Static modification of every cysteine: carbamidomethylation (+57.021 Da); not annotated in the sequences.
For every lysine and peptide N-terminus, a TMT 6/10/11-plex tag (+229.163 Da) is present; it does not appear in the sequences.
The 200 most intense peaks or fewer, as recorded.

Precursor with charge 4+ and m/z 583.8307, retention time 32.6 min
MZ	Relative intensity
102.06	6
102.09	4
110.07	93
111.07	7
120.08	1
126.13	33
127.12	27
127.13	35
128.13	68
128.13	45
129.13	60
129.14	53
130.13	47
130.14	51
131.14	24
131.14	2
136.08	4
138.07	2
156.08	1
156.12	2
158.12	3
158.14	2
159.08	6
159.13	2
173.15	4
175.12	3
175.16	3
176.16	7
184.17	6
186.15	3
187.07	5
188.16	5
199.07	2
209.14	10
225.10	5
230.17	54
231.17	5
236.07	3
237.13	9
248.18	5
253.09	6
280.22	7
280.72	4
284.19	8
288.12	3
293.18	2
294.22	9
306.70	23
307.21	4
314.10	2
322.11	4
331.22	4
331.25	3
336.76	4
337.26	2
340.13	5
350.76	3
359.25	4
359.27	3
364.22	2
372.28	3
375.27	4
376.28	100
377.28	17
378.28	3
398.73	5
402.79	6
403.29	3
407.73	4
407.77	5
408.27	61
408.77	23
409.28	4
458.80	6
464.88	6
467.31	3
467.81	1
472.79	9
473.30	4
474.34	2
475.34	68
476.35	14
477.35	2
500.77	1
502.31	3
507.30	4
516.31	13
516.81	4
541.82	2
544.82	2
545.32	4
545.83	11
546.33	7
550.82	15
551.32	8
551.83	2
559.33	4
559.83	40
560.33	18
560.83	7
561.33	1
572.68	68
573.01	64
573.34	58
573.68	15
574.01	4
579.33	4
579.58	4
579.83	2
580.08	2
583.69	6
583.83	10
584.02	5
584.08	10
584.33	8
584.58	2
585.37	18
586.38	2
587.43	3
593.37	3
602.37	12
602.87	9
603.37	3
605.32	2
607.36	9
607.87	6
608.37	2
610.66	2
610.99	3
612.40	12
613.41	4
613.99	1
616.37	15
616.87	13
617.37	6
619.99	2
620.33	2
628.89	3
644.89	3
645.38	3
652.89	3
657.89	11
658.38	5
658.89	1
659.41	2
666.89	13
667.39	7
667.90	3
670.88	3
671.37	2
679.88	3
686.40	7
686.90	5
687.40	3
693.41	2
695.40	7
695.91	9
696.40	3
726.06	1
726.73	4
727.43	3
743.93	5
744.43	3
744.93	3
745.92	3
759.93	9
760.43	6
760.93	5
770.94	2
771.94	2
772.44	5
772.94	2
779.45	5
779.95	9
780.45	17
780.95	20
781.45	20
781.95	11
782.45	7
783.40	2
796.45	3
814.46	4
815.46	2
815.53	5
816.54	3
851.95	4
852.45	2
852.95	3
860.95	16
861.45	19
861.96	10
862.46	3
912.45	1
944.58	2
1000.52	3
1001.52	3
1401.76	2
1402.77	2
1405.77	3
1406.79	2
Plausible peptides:
- KIDESSLTGESDHVK - 0.99
Elemental formula: C92[13C]12H173N22[15N]3O34; Precursor error: +2.0 ppm; Share of listed intensity explained: 70%; Order not shown by the fragments: none
Fragment assignments: y1 = 376.28 | immonium H = 110.07 | reporter = 128.13 | y2 = 475.34 | b3(2+) = 408.27 | reporter = 129.13 | tag ion = 230.17 | reporter = 129.14 | reporter = 130.14 | reporter = 130.13 | reporter = 128.13 | b6(2+) = 559.83 | reporter = 127.13 | reporter = 126.13 | reporter = 127.12 | reporter = 131.14 | y3(2+) = 306.70 | b3(2+) M+1 = 408.77 | b12(2+) M+1 = 861.45 | b6(2+) M+1 = 560.33 | y1 M+1 = 377.28 | b12(2+) = 860.95 | b6-H2O(2+) = 550.82 | b7(2+) = 616.37 | y2 M+1 = 476.35 | b5(2+) = 516.31 | b8(2+) = 666.89 | b7(2+) M+1 = 616.87 | y3 = 612.40 | b8-H2O(2+) = 657.89 | precursor(4+) = 583.83 | b12(2+) M+2 = 861.96 | internal HV-CO = 209.14 | precursor(4+) M+1 = 584.08 | b9(2+) M+1 = 695.91 | b7-H2O(2+) = 607.36 | b10(2+) = 759.93 | b4(2+) = 472.79 | b1(2+) = 294.22 | internal HV = 237.13 | b6-H2O(2+) M+1 = 551.32 | precursor(4+) M+2 = 584.33 | b8(2+) M+1 = 667.39 | b9(2+) = 695.40 | b9-H2O(2+) = 686.40 | b6(2+) M+2 = 560.83 | immonium H M+1 = 111.07 | immonium E = 102.06 | b10(2+) M+1 = 760.43 | b7(2+) M+2 = 617.37 | b7-H2O(2+) M+1 = 607.87 | internal TG = 159.08 | internal DH = 253.09 | tag ion M+1 = 231.17 | b9-H2O(2+) M+1 = 686.90 | y5-H2O(2+) = 398.73 | b3 = 815.53 | b10(2+) M+2 = 760.93 | internal GE = 187.07 | internal DH-CO = 225.10 | internal SDH = 340.13 | b3(2+) M+2 = 409.28 | y3(2+) M+1 = 307.21 | internal SDH-H2O = 322.11 | y1-NH3 = 359.25 | y3 M+1 = 613.41 | b4(2+) M+1 = 473.30 | precursor-NH3(4+) = 579.58 | b5(2+) M+1 = 516.81 | precursor-H2O(4+) = 579.33 | y5(2+) = 407.73 | b12-H2O(2+) = 851.95 | y5 = 814.46 | b5-H2O(2+) = 507.30 | b9(2+) M+2 = 696.40 | y7 = 1000.52 | b9-H2O(2+) M+2 = 687.40 | b8(2+) M+2 = 667.90 | b1 = 587.43 | internal TGE = 288.12 | b12-H2O(2+) M+2 = 852.95 | b3 M+1 = 816.54 | b2(2+) = 350.76 | y4 = 727.43 | b12(2+) M+3 = 862.46 | y1 M+2 = 378.28 | y5-H2O = 796.45 | y7 M+1 = 1001.52 | y4(2+) = 364.22 | b12-H2O(2+) M+1 = 852.45 | precursor(4+) M+3 = 584.58 | b13(3+) = 619.99 | precursor-NH3(4+) M+1 = 579.83 | reporter = 131.14 | b13(3+) M+1 = 620.33 | y5 M+1 = 815.46 | b4 = 944.58 | b7-H2O(2+) M+2 = 608.37 | precursor-NH3(4+) M+2 = 580.08 | y2 M+2 = 477.35 | b6-H2O(2+) M+2 = 551.83 | b6(2+) M+3 = 561.33 | y7(2+) = 500.77

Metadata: Organism of origin: Mus musculus. Sample conditions: strain: C57BL/6 background; material: tibialis anterior muscle; health: mixed: healthy and Duchenne muscular dystrophy models; multiplexed genotypes: wild type, mdx, mdx52 (3 mice each); fraction: IEF fraction 68. Proteolysis: trypsin. Spectra were acquired by HCD fragmentation; the instrument was Q Exactive.